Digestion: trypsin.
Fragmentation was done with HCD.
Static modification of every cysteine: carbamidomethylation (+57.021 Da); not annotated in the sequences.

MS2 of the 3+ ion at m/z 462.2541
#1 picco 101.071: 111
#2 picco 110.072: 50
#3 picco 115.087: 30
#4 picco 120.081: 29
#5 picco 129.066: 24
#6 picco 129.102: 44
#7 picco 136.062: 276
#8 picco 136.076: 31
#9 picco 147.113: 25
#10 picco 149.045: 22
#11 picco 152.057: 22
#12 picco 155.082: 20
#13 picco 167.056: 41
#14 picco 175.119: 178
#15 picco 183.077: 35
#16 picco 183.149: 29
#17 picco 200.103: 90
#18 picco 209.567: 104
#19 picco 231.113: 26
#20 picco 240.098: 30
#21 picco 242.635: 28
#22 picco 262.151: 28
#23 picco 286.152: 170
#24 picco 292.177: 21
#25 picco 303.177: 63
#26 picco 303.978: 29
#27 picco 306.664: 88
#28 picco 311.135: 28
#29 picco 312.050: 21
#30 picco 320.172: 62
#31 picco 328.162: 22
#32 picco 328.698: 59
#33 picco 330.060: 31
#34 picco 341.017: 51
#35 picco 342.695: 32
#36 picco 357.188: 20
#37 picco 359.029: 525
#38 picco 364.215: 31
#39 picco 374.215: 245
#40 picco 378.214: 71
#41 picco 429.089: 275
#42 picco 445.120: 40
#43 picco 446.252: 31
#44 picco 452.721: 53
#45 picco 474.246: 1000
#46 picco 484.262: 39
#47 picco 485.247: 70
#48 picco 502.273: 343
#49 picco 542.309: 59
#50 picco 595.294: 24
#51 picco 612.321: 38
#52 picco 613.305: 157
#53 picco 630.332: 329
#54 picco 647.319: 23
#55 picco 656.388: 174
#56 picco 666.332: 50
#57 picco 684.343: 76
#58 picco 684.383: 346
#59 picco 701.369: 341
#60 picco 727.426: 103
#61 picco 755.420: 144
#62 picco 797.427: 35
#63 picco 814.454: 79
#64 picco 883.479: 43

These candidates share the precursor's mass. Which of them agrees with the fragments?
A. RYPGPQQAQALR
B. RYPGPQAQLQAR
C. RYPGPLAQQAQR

The answer is C.

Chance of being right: 99%
Annotated peaks:
101.071  immonium Q
136.076  immonium Y
155.082  int. PG
175.119  y1
200.103  int. AQ
286.152  b5++
292.177  a2
303.177  y2
320.172  b2
328.162  int. AQQ
342.695  b6++
357.188  y3-NH3
374.215  y3
378.214  b7++
446.252  a4
474.246  b4
484.262  y4-H2O
485.247  y4-NH3
502.273  y4
613.305  y5-NH3
630.332  y5
656.388  a6
684.343  y6-NH3
684.383  b6
701.369  y6
727.426  a7
755.420  b7
797.427  y7-NH3
814.454  y7
883.479  b8